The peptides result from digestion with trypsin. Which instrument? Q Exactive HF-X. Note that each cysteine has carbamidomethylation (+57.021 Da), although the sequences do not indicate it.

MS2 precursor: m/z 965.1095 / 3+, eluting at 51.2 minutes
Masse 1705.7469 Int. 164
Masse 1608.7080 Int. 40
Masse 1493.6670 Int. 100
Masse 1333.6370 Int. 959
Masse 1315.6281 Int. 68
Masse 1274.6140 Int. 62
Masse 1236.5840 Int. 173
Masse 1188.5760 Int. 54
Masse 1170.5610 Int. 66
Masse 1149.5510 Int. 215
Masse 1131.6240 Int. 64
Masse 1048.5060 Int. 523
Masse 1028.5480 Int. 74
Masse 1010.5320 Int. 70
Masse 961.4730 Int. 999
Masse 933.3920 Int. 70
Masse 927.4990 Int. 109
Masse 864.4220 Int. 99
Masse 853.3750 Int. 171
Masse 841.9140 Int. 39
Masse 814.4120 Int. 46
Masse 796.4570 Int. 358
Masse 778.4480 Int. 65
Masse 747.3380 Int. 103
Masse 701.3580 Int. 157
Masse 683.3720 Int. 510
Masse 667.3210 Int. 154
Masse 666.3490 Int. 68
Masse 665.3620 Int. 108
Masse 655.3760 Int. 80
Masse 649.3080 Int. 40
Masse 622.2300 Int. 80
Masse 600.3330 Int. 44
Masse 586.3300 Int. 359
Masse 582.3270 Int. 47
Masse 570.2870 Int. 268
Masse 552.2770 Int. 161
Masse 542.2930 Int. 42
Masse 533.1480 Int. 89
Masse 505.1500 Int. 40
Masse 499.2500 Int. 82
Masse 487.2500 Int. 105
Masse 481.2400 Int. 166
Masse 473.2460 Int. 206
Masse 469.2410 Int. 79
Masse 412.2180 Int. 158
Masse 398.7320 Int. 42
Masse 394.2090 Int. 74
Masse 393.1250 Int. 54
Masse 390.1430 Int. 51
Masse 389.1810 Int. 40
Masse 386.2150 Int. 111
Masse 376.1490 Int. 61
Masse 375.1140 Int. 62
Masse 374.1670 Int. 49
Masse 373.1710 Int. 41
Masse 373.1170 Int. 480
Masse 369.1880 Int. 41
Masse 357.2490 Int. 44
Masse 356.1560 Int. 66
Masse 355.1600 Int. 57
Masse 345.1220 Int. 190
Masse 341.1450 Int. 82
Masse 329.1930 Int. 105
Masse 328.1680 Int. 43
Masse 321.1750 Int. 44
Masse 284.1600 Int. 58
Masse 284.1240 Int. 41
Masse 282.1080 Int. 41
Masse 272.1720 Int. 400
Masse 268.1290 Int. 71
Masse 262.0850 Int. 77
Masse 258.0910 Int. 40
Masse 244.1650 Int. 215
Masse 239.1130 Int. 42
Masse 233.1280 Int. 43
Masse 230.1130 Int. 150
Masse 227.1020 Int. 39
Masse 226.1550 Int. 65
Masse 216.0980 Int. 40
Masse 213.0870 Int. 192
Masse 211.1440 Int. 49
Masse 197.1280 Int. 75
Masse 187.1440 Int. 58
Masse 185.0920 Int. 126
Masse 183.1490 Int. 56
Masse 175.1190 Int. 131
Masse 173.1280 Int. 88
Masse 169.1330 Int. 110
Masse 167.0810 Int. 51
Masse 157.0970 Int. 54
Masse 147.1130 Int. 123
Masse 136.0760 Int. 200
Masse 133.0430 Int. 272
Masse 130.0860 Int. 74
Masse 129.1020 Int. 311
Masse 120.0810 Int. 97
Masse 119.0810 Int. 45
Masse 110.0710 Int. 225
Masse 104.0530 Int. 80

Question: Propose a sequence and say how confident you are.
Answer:
1. PVSQSAIIMTCPDCPSTSPYDLSNPR, near certain

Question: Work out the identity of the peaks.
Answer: 175.1190 [y1], 272.1720 [y2], 386.2150 [y3], 473.2460 [y4], 586.3300 [y5], 701.3580 [y6], 864.4220 [y7], 961.4730 [y8], 481.2400 [y8^2+], 1048.5060 [y9], 1149.5510 [y10], 1236.5840 [y11], 1333.6370 [y12], 667.3210 [y12^2+], 1493.6670 [y13], 747.3380 [y13^2+], 1608.7080 [y14], 1705.7469 [y15], 853.3750 [y15^2+], 933.3920 [y16^2+], 197.1280 [b2], 284.1600 [b3], 412.2180 [b4], 499.2500 [b5], 570.2870 [b6], 683.3720 [b7], 796.4570 [b8], 927.4990 [b9], 1028.5480 [b10], 1188.5760 [b11], 369.1880 [y3-NH3], 1315.6281 [y12-H2O], 394.2090 [b4-H2O], 552.2770 [b6-H2O], 665.3620 [b7-H2O], 666.3490 [b7-NH3], 778.4480 [b8-H2O], 1010.5320 [b10-H2O], 1170.5610 [b11-H2O], 169.1330 [a2], 542.2930 [a6], 655.3760 [a7], 157.0970 [int PS-CO], 167.0810 [int PS-H2O], 185.0920 [int PS], 213.0870 [int PD], 216.0980 [int SQ], 258.0910 [int CP], 262.0850 [int TC], 345.1220 [int CPS], 373.1170 [int CPD], 373.1710 [int PSTS], 374.1670 [int SQSA], 375.1140 [int MTC-H2O], 376.1490 [int PYD], 393.1250 [int MTC], 533.1480 [int CPDC], 104.0530 [Imm-M], 133.0430 [Imm-C(cam)], 136.0760 [Imm-Y]

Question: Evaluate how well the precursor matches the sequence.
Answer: The m/z calculates to 965.1103, so the error is -0.9 ppm.

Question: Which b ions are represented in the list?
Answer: b2, b3, b4, b5, b6, b7, b8, b9, b10 and b11.